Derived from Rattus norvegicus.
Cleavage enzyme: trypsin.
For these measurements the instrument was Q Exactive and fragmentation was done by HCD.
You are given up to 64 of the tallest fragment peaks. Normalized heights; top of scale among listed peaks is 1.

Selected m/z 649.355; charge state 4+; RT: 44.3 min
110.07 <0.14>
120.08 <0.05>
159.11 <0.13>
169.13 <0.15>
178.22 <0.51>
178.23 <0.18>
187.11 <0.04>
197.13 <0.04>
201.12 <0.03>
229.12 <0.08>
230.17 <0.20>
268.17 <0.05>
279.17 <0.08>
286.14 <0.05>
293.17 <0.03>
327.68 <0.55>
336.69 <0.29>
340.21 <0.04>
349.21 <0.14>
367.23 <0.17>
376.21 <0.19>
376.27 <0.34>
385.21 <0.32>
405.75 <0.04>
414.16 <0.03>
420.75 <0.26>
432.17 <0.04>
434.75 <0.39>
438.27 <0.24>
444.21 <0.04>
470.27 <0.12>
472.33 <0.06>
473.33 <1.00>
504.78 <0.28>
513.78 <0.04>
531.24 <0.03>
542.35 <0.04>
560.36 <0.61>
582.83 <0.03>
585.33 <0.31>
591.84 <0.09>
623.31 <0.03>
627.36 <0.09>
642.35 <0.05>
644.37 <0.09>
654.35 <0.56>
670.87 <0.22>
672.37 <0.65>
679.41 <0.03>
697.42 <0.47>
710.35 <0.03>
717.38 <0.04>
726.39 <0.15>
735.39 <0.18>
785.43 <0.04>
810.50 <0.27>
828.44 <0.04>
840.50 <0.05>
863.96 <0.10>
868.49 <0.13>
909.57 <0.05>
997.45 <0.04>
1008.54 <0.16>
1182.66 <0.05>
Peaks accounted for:
ion	m/z
y1	376.27
y2	473.33
y3	560.36
y4	697.42
y4(2+)	349.21
y5	810.50
y5(2+)	405.75
y6	909.57
y9	1182.66
y9(2+)	591.84
y10(2+)	627.36
y11(2+)	670.87
y12(2+)	735.39
y14(2+)	828.44
y15(2+)	863.96
b1	367.23
b2	438.27
b3	585.33
b3(2+)	293.17
b4	672.37
b4(2+)	336.69
b5(2+)	385.21
b6	868.49
b6(2+)	434.75
b7(2+)	470.27
b8(2+)	513.78
y3-H2O	542.35
y4-H2O	679.41
y4-H2O(2+)	340.21
y9-H2O(2+)	582.83
y12-H2O(2+)	726.39
b4-H2O	654.35
b4-H2O(2+)	327.68
b5-H2O(2+)	376.21
b8-H2O	1008.54
b8-H2O(2+)	504.78
a4	644.37
a6	840.50
int. SV-CO	159.11
int. PV-CO	169.13
int. SV	187.11
int. PV	197.13
int. VE-CO	201.12
int. VE	229.12
int. PVA	268.17
int. GEV	286.14
imm(H)	110.07
imm(F)	120.08
tag ion	230.17
What it could be: {"[+229.1629]-HAFSPVASVESASGEVLHSPK[+229.1629]": 0.99}
Modified residues: a TMT 6/10/11-plex tag on the N-terminus and a TMT 6/10/11-plex tag on K21
Chemical formula: C110[13C]8H186N28[15N]2O35
Cleavages seen: 18 of 20
From protein: Alpha-2-HS-glycoprotein (Ahsg, P24090)
Residues: 306-326
Protein's organism: Rattus norvegicus
Observed mass: 2593.391 Da
Residues the ladder does not order: S13-E15